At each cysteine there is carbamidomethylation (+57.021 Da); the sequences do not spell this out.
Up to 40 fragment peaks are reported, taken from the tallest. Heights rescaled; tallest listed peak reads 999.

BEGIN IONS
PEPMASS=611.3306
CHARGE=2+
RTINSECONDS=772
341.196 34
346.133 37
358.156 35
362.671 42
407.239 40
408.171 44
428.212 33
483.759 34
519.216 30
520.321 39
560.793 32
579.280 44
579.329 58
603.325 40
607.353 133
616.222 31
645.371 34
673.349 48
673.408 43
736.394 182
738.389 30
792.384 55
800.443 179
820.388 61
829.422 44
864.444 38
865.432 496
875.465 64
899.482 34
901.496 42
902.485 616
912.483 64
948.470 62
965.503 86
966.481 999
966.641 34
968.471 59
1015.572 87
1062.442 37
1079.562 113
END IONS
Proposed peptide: unassigned
Observed mass: 1220.647 Da

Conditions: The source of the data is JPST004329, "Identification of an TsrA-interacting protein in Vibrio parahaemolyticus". Sample details: organism: Vibrio parahaemolyticus; strain: RIMD2210633. The digesting enzyme was trypsin.